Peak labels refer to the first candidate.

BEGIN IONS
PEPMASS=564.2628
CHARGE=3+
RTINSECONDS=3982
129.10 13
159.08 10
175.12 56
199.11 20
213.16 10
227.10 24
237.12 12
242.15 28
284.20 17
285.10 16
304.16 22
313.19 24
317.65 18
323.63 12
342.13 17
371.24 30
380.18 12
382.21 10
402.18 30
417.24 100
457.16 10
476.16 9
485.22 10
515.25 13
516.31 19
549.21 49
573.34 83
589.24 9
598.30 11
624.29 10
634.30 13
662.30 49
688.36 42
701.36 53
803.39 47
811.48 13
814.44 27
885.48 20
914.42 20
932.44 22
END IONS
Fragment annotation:
175.12,y1
304.16,y2
417.24,y3
516.31,y4
573.34,y5
688.36,y6
803.39,y7
932.44,y8
515.25,y9++
402.18,b3
549.21,b4
662.30,b5
380.18,b6++
914.42,y8-H2O
485.22,b4-CH4SO
598.30,b5-CH4SO
237.12,a2
634.30,a5
199.11,internal PE-CO
213.16,internal VL
227.10,internal PE
285.10,internal HM[Oxidation]
342.13,internal PED
457.16,internal PEDD
Candidate peptides:
- TYHM[Oxidation]LPEDDGVLER: 99%
Modifications: oxidation on M4 | Calculated monoisotopic mass: 1689.7668 Da | Bonds covered: 11 of 13 | Protein match: Uncharacterized protein (CHLRE_09g416350v5, A8J513) | Species: Chlamydomonas reinhardtii | Stretches of unproven order: T1-H3

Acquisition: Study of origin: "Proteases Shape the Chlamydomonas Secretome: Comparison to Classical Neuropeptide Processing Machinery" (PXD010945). Material from Chlamydomonas reinhardtii was analysed. Conditions of this sample: material: soluble secretome of mating gametes; extract: SDS-PAGE gel slice, tryptic digest. enzyme=trypsin. The measurements were made on Orbitrap Fusion.